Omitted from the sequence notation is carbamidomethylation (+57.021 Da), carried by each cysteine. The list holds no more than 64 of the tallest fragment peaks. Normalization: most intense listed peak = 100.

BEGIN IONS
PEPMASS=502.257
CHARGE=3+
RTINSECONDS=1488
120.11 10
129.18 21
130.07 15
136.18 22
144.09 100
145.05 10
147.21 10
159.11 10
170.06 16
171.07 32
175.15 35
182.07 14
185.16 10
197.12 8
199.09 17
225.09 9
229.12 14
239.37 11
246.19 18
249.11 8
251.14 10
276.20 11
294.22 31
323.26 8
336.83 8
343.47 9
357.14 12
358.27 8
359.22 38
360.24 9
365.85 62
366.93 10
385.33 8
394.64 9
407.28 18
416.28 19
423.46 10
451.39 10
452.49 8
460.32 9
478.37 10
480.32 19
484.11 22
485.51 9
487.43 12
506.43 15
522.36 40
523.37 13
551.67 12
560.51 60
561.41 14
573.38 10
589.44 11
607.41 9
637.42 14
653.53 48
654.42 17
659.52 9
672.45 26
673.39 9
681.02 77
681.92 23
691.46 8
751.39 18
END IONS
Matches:
#1 GVHIVTM[Oxidation]NDYLAR (near certain)
Modified residues: oxidation on M7 | Elemental formula: C65H105N19O20S | Theoretical neutral mass: 1503.7504 Da | Intensity explained: 28% | Bond coverage: 10 of 12 | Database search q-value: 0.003 | Source protein: Protein translocase subunit SecA (secA, P57297) | Location: 125-137 | Order not shown by the fragments: G1-H3
Peaks accounted for: 129.18 (a2), 136.18 (Y immonium), 175.15 (y1), 229.12 (y2-NH3), 246.19 (y2), 276.20 (b3-H2O), 294.22 (b3), 359.22 (y3), 360.24 (y3 M+1), 407.28 (b4), 478.37 (a5), 506.43 (b5), 522.36 (y4), 523.37 (y4 M+1), 607.41 (b6), 637.42 (y5), 751.39 (y6)

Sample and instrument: Sample species: Buchnera aphidicola str. APS (Acyrthosiphon pisum). Buchnera cells isolated from pea aphids, lysed (lysozyme, EDTA, Triton, DNase), pH 10, 5000g spins, 30,000g pellet in TET buffer; SDS-PAGE bands excised; C18 nanoLC-MS/MS on Orbitrap Fusion, HCD; SEQUEST/Proteome Discoverer. Sample conditions: strain: APS (symbiont of Acyrthosiphon pisum); material: Buchnera cells isolated from pea aphids; host: Acyrthosiphon pisum line LSR1, 4th instar. Proteins were proteolysed with trypsin. The peptides were measured on Orbitrap Fusion. Fragment m/z values are accurate only to about 0.5.